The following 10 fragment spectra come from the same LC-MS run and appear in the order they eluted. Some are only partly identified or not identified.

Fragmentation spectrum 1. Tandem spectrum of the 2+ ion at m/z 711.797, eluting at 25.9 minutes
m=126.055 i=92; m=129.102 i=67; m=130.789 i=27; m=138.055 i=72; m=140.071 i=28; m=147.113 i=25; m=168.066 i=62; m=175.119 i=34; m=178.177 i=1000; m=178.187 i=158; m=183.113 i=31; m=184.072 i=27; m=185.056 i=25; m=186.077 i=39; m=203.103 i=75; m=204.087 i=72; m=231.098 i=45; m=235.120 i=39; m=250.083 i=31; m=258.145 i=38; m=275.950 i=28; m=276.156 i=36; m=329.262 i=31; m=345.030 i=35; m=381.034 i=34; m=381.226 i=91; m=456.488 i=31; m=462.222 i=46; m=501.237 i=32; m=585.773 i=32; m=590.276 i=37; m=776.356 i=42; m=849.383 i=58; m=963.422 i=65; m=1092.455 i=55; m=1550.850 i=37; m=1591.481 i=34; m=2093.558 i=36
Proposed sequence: DGGTENC[+57.0215]VQGEEK
Chance of being right: 0.90
PTMs: carbamidomethylation on C7
Neutral mass: 1421.579 Da
Explained peaks:
  147.113 y1
  276.156 y2
  462.222 y4
  590.276 y5
  849.383 y7
  963.422 y8
  1092.455 y9
  129.102 y1-H2O
  258.145 y2-H2O

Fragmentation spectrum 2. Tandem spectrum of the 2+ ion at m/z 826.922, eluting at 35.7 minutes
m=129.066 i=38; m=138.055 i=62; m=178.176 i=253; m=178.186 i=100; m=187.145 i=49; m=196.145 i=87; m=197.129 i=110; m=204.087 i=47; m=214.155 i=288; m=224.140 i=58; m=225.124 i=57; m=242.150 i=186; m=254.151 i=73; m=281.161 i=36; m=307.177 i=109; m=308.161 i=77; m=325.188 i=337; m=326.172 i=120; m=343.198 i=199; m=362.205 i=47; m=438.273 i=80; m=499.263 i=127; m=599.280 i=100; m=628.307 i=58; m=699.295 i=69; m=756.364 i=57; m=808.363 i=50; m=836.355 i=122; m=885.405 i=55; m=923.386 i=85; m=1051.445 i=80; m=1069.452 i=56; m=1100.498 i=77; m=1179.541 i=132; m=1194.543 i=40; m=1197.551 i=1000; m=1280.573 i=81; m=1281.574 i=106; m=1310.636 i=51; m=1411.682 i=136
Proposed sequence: QITIPSQEQEHSQK
Chance of being right: 0.99
PTMs: none
Neutral mass: 1651.829 Da
Explained peaks:
  362.205 y3
  499.263 y4
  628.307 y5
  756.364 y6
  885.405 y7
  1100.498 y9
  1197.551 y10
  599.280 y10++
  1310.636 y11
  1411.682 y12
  242.150 b2
  343.198 b3
  1179.541 y10-H2O
  224.140 b2-H2O
  225.124 b2-NH3
  325.188 b3-H2O
  326.172 b3-NH3
  438.273 b4-H2O
  214.155 a2
  699.295 PSQEQE internal

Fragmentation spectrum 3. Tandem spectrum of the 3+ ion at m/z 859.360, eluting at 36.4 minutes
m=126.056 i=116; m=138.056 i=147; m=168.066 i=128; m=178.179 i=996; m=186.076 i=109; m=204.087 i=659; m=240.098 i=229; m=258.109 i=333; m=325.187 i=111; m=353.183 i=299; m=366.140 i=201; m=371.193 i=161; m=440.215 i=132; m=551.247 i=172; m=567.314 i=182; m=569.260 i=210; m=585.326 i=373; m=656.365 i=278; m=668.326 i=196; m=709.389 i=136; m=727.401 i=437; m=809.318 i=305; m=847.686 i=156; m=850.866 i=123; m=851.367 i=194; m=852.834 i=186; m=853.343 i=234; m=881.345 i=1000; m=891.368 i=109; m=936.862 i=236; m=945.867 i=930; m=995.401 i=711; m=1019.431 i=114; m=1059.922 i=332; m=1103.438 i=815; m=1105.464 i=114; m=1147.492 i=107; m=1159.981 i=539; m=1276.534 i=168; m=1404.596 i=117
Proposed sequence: EQLSEVEGSGEDDQGDDHSESAQK
Chance of being right: 0.90
PTMs: none
Neutral mass: 2575.058 Da
Explained peaks:
  809.318 y15++
  852.834 y16++
  881.345 y17++
  945.867 y18++
  995.401 y19++
  1059.922 y20++
  1103.438 y21++
  1159.981 y22++
  258.109 b2
  371.193 b3
  936.862 y18-H2O++
  240.098 b2-H2O
  353.183 b3-H2O
  440.215 b4-H2O
  569.260 b5-H2O
  668.326 b6-H2O
  853.343 y16++ M+1
Another precursor seems to contribute: NSLQEQQEEEEEAR [z=2] - y7 891.368, y8 1019.431, y9 1147.492, y10 1276.534, y11 1404.596

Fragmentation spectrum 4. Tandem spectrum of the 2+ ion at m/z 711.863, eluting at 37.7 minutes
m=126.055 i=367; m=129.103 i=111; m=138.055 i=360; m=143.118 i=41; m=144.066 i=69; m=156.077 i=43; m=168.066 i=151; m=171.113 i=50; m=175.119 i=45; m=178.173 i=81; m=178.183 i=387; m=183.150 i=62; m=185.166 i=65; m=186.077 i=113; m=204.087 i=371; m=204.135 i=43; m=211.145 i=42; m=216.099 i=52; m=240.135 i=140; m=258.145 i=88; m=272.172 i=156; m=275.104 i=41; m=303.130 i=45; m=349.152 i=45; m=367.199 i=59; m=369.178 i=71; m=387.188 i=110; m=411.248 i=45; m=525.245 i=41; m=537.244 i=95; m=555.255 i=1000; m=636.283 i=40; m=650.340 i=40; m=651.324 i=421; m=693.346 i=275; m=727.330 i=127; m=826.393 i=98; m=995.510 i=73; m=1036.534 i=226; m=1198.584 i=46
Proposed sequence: EKEPIVGSTDYGK
Chance of being right: 0.99
PTMs: none
Neutral mass: 1421.711 Da
Explained peaks:
  204.135 y2
  367.199 y3
  727.330 y7
  826.393 y8
  1036.534 y10
  258.145 b2
  387.188 b3
  129.103 y1-H2O
  240.135 b2-H2O
  369.178 b3-H2O

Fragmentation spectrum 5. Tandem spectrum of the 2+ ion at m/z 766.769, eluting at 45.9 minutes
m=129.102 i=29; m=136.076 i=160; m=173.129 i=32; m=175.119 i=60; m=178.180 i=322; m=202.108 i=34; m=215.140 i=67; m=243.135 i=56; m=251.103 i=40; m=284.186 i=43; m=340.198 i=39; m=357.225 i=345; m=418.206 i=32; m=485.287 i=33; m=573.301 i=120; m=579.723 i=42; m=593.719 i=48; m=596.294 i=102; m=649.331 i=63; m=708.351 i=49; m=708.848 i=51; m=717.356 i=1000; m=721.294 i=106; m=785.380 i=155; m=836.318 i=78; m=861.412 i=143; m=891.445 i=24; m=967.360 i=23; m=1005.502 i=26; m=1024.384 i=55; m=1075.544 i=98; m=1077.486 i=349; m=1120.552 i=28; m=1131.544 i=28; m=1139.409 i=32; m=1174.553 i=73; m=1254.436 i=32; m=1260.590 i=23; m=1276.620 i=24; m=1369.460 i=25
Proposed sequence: YDDDGMDGMDNER
Chance of being right: 0.99
PTMs: none
Neutral mass: 1531.523 Da
Explained peaks:
  175.119 y1
  418.206 y3
  721.294 y6
  836.318 y7
  967.360 y8
  1024.384 y9
  1139.409 y10
  1254.436 y11
  1369.460 y12
  251.103 a2
  136.076 immonium Y

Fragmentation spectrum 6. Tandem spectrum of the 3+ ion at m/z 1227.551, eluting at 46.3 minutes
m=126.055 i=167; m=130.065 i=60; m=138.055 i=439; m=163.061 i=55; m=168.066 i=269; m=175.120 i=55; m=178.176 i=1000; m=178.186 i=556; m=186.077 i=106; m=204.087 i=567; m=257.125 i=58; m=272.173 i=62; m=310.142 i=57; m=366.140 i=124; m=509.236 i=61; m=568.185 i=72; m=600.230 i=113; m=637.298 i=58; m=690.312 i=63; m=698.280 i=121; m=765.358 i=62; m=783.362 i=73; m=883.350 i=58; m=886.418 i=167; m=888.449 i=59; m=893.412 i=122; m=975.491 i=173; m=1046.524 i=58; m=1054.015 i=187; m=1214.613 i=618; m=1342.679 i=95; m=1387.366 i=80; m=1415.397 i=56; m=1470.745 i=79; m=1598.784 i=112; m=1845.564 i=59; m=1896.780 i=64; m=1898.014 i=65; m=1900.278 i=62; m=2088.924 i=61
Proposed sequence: EGAEPGGSEGDEATASEPPDAQGAQQPAASSASASAAAPR
Chance of being right: 0.90
PTMs: none
Neutral mass: 3679.631 Da
Explained peaks:
  175.120 y1
  272.173 y2
  888.449 y10
  975.491 y11
  1046.524 y12
  1214.613 y14
  1342.679 y15
  1470.745 y16
  1598.784 y18
  1054.015 y23++
  257.125 AQG internal
  310.142 PPD internal
  509.236 PPDAQ internal

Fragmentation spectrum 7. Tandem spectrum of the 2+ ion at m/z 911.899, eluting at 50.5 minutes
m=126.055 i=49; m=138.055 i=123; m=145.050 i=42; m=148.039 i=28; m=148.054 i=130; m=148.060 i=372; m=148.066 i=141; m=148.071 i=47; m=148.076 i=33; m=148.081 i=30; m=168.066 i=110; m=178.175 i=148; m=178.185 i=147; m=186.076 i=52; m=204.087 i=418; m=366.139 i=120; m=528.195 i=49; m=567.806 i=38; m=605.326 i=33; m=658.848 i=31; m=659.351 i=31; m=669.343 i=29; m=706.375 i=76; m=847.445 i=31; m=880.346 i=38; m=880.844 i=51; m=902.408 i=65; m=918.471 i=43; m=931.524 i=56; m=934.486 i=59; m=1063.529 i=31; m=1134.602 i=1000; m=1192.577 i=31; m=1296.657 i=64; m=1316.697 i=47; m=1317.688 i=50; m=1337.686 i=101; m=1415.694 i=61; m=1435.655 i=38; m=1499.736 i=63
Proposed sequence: EEEGGEEEEVTSETLR
Chance of being right: 0.90
PTMs: none
Neutral mass: 1821.783 Da
Explained peaks:
  605.326 y5
  706.375 y6
  934.486 y8
  1063.529 y9
  1192.577 y10
  1435.655 y13

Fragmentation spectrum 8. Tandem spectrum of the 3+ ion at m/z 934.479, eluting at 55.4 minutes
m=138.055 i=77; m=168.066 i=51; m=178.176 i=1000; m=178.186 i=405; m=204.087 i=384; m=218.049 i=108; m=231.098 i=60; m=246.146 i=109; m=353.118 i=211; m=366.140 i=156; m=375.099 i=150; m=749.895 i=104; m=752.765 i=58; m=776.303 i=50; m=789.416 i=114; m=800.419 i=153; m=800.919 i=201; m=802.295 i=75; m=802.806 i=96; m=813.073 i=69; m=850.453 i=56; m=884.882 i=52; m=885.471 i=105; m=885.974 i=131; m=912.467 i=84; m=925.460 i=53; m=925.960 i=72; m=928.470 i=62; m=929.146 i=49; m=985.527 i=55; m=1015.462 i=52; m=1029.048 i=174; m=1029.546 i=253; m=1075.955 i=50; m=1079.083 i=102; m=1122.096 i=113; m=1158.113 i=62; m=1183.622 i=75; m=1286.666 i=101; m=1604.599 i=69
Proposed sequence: TEEGAASVSSLAVTPSPATDSSDKAPVVK
Chance of being right: 0.90
PTMs: none
Neutral mass: 2800.415 Da
Explained peaks:
  749.895 y15++
  800.419 y16++
  885.471 y18++
  985.527 y20++
  1029.048 y21++
  1122.096 y23++
  231.098 b2
  928.470 precursor-H2O+++
  800.919 y16++ M+1
  885.974 y18++ M+1
  1029.546 y21++ M+1

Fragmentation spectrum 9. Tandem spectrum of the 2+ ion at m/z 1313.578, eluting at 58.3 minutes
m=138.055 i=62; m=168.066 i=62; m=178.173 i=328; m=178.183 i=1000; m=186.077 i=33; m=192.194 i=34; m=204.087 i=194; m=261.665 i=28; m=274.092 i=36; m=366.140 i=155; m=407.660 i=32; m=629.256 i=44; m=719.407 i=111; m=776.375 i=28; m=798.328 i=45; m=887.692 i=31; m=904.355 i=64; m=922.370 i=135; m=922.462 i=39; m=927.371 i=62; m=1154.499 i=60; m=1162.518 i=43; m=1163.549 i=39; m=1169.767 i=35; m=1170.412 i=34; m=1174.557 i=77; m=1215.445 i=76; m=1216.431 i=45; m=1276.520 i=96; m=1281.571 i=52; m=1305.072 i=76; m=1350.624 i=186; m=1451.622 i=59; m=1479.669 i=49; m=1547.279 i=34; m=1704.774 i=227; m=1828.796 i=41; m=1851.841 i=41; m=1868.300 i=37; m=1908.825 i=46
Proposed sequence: EEVTMQGM[+15.9949]PQEPVNIEDGDNYSK
Chance of being right: 0.80
Close rivals: EEVTM[+15.9949]QGMPQEPVNIEDGDNYSK, probability 0.10
Too few site-determining ions to place the modification firmly.
Neutral mass: 2625.141 Da
Explained peaks, taking the likeliest candidate:
  798.328 y7
  927.371 y8
  1154.499 y10
  1350.624 y12
  1479.669 y13
  1704.774 y15
  1908.825 y17
  922.370 b8
  1276.520 b11
  1828.796 b16
  904.355 b8-H2O
  1281.571 precursor-CH4SO++
  1305.072 precursor-NH3++

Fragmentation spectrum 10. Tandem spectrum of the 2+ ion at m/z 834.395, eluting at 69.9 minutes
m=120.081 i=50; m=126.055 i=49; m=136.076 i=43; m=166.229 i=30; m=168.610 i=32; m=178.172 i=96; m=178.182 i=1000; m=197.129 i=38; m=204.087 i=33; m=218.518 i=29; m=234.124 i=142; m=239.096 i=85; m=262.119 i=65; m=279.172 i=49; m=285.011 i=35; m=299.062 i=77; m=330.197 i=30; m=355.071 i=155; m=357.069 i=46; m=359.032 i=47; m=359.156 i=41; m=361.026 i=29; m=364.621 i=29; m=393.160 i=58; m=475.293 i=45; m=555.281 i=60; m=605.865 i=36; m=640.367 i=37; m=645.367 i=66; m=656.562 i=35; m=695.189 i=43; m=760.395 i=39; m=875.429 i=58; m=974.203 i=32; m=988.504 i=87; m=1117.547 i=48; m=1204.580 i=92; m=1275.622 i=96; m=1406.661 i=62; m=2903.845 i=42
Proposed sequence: NFMASELDDNVGLSR
Chance of being right: 0.99
PTMs: none
Neutral mass: 1666.775 Da
Explained peaks:
  645.367 y6
  760.395 y7
  875.429 y8
  988.504 y9
  1117.547 y10
  1204.580 y11
  1275.622 y12
  1406.661 y13
  262.119 b2
  393.160 b3
  234.124 a2
  120.081 immonium F

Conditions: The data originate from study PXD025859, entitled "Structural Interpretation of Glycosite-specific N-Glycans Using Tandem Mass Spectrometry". Sample details: organism: Mus musculus; material: brain; treatment: fucosidase. Protease for the digest: trypsin. Recorded with HCD fragmentation (instrument: Orbitrap Fusion Lumos).